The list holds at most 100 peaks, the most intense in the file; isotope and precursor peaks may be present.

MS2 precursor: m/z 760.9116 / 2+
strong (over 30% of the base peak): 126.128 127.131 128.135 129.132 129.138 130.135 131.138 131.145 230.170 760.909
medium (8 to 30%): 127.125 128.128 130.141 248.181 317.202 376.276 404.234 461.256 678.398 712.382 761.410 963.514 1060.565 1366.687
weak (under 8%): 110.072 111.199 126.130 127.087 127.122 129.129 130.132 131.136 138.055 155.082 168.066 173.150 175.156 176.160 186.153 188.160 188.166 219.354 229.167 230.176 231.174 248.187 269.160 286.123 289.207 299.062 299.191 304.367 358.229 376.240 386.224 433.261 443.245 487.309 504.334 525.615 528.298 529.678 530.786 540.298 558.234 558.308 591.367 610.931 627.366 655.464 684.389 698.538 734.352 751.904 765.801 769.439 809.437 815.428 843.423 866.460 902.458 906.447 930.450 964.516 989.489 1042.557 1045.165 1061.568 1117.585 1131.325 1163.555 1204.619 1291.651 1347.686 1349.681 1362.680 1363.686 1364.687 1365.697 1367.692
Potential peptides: {"(tmt)-SSGPPGMSSQK(tmt)": 0.99}
Elemental formula: C58[13C]8H111N15[15N]2O21S; Monoisotopic mass: 1519.8070 Da; Mass error: +1.1 ppm; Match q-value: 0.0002; Species: Homo sapiens; Order not shown by the fragments: none
Assigned peaks: y1+ 376.276 | y2+ 504.334 | y3+ 591.367 | y4+ 678.398 | y5+ 809.437 | y6+ 866.460 | y7+ 963.514 | y8+ 1060.565 | y8++ 530.786 | y9+ 1117.585 | y10+ 1204.619 | b1+ 317.202 | b2+ 404.234 | b3+ 461.256 | b4+ 558.308 | b6+ 712.382 | b7+ 843.423 | b8+ 930.450 | y2-NH3+ 487.309 | y8-H2O+ 1042.557 | b2-H2O+ 386.224 | b3-H2O+ 443.245 | b4-H2O+ 540.298 | a1+ 289.207 | a2+ 376.240 | a3+ 433.261 | a6+ 684.389 | a7+ 815.428 | a8+ 902.458 | precursor-H2O++ 751.904 | precursor++ 760.909 | internal GP-CO 127.087 | internal GP 155.082 | internal PGM 286.123 | tag ion 230.170 | reporter 126.128 | reporter 126.130 | reporter 127.122 | reporter 127.125 | reporter 127.131 | reporter 128.128 | reporter 128.135 | reporter 129.129 | reporter 129.132 | reporter 129.138 | reporter 130.132 | reporter 130.135 | reporter 130.141 | reporter 131.136 | reporter 131.138 | reporter 131.145 | tag ion isotope 231.174 | precursor++ isotope 761.410 | y7+ isotope 964.516 | y8+ isotope 1061.568

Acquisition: The sample was sourced from Homo sapiens. Sample details: run type: fraction series; material: cells; fraction: 5. The protease used was trypsin. Instrument: Q Exactive HF; fragmentation: HCD.